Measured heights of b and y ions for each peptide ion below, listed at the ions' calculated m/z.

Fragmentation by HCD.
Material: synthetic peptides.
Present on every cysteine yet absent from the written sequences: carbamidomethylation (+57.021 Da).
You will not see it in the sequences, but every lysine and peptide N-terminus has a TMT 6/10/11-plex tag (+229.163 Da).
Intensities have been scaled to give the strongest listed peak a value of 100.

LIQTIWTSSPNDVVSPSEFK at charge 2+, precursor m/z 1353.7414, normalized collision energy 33
[836.472, 100] (y5);[798.529, 95] (b5);
[923.504, 86] (y6);[685.445, 65] (b4);
[984.608, 50] (b6);[584.397, 45] (b3);
[1447.763, 43] (y11);[1085.656, 38] (b7);
[456.338, 36] (b2);[343.254, 35] (b1);
[376.276, 32] (y1);[523.344, 32] (y2);
[1022.572, 29] (y7);[1259.720, 28] (b9);
[1121.640, 27] (y8);[1172.688, 17] (b8);
[1534.795, 12] (y12);[1621.827, 11] (y13);
[652.387, 10] (y3);[1585.842, 9] (b12);
[1236.667, 6] (y9);[1722.875, 6] (y14);
[739.419, 5] (y4);[1783.979, 5] (b14);
[1908.954, 5] (y15);[1684.911, 4] (b13);
[1350.710, 3] (y10);[1871.011, 3] (b15)

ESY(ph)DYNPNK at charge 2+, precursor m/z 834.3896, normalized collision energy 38
[587.371, 100] (y3);[804.301, 56] (b4);
[1081.408, 42] (b6);[376.276, 41] (y1);
[359.213, 38] (b1);[864.478, 26] (y5);
[701.414, 19] (y4);[446.245, 12] (b2);
[967.365, 12] (b5);[490.319, 10] (y2);
[689.274, 6] (b3);[979.505, 6] (y6);
[1292.503, 6] (b8);[1309.566, 6] (y8);
[1178.460, 2] (b7);[1222.534, 2] (y7)

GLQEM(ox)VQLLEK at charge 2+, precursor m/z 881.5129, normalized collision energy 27
[376.276, 100] (y1);[505.318, 49] (y2);
[618.402, 38] (y3);[657.377, 38] (b4);
[859.545, 35] (y5);[400.276, 34] (b2);
[528.334, 33] (b3);[731.486, 21] (y4);
[804.412, 16] (b5);[903.481, 16] (b6);
[1386.750, 15] (b10);[958.613, 14] (y6);
[287.192, 13] (b1);[1031.539, 13] (b7);
[1257.707, 12] (b9);[1105.649, 10] (y7);
[1144.623, 10] (b8);[1234.691, 6] (y8);
[1362.750, 4] (y9)

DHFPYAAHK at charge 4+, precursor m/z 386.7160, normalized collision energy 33
[482.256, 100] (b2);[345.197, 64] (b1);
[376.276, 63] (y1);[257.171, 41] (y2 2+);
[513.335, 39] (y2);[458.266, 34] (y6 2+);
[409.740, 30] (y5 2+);[328.208, 26] (y4 2+);
[584.372, 20] (y3);[241.632, 19] (b2 2+);
[292.690, 18] (y3 2+);[655.409, 18] (y4);
[305.846, 11] (y6 3+);[629.324, 11] (b3);
[315.166, 6] (b3 2+);[445.224, 5] (b5 2+);
[818.472, 5] (y5);[363.692, 4] (b4 2+);
[480.742, 3] (b6 2+);[531.800, 1] (y7 2+)

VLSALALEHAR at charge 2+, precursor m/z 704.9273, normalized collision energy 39
[175.119, 100] (y1);[329.239, 91] (b1);
[1080.616, 66] (y10);[383.215, 55] (y3);
[967.532, 54] (y9);[784.513, 53] (b6);
[600.392, 40] (b4);[713.476, 40] (b5);
[442.323, 36] (b2);[1026.640, 36] (b8);
[582.353, 25] (b9 2+);[529.355, 23] (b3);
[1234.736, 23] (b10);[897.597, 21] (b7);
[880.500, 17] (y8);[246.156, 16] (y2);
[617.871, 14] (b10 2+);[809.463, 12] (y7);
[625.342, 11] (y5)

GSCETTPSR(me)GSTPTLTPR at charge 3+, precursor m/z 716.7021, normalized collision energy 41
[929.505, 100] (y9);[663.297, 98] (b4);
[684.404, 89] (y6);[272.172, 85] (y2);
[831.901, 80] (b14 2+);[865.392, 79] (b6);
[175.119, 71] (y1);[534.254, 69] (b3);
[764.345, 64] (b5);[732.851, 62] (b12 2+);
[374.224, 42] (b2);[888.443, 34] (b15 2+);
[287.192, 31] (b1);[743.405, 28] (y14 2+);
[872.484, 28] (y8);[373.219, 26] (y3);
[987.494, 26] (b17 2+);[785.452, 21] (y7);
[642.357, 17] (y12 2+);[938.967, 16] (b16 2+);
[294.179, 15] (y5 2+);[682.327, 15] (b11 2+);
[931.457, 15] (y17 2+);[587.351, 14] (y5);
[486.303, 13] (y4);[610.301, 13] (b9 2+);
[887.941, 13] (y16 2+);[1049.477, 12] (b8);
[807.926, 11] (y15 2+);[342.706, 8] (y6 2+);
[692.881, 6] (y13 2+)

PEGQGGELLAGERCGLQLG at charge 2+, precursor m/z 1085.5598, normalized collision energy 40
[884.431, 100] (b7);[456.266, 90] (b2);
[997.515, 79] (b8);[1110.599, 60] (b9);
[803.419, 52] (y7);[1286.688, 47] (y12);
[755.389, 40] (b6);[641.346, 39] (b4);
[1181.636, 35] (b10);[1060.520, 32] (y10);
[513.287, 29] (b3);[1714.854, 26] (y17);
[1529.774, 24] (y15);[989.483, 22] (y9);
[1173.604, 22] (y11);[698.367, 20] (b5);
[1238.658, 16] (b11);[1367.700, 16] (b12);
[991.502, 15] (b17 2+);[1472.753, 13] (y14);
[1415.731, 9] (y13);[932.462, 8] (y8)

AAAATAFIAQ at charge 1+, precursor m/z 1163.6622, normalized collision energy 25
[946.556, 100] (b8);[833.472, 91] (b7);
[686.403, 62] (b6);[1017.593, 60] (b9);
[615.366, 35] (b5);[514.319, 29] (b4);
[443.282, 18] (b3);[372.244, 11] (b2);
[301.207, 7] (b1);[218.114, 2] (y2);
[478.266, 2] (y4);[650.351, 1] (y6)

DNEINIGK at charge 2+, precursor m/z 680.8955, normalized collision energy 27
[433.297, 100] (y2);[345.197, 77] (b1);
[588.283, 71] (b3);[660.424, 63] (y4);
[701.367, 45] (b4);[773.508, 36] (y5);
[815.410, 35] (b5);[376.276, 28] (y1);
[546.381, 28] (y3);[928.494, 23] (b6);
[459.240, 22] (b2);[1016.594, 19] (y7);
[902.551, 9] (y6);[985.515, 6] (b7)

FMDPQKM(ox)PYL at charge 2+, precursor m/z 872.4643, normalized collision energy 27
[623.306, 100] (b3);[1121.623, 34] (y7);
[676.859, 28] (b7 2+);[806.917, 17] (b9 2+);
[603.341, 10] (b6 2+);[377.239, 7] (b1);
[392.218, 7] (y3);[508.279, 7] (b2)

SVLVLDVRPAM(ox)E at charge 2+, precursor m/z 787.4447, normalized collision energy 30
[718.355, 100] (y6);[856.534, 85] (b6);
[556.355, 24] (b8 2+);[529.355, 23] (b3);
[416.271, 21] (b2);[628.423, 20] (b4);
[317.202, 16] (b1);[463.186, 13] (y4);
[741.507, 8] (b5);[713.918, 6] (b11 2+);
[295.096, 4] (y2);[833.382, 3] (y7);
[946.466, 3] (y8);[1045.535, 3] (y9);
[619.287, 2] (y5);[640.400, 2] (b10 2+);
[955.603, 2] (b7);[1158.619, 2] (y10)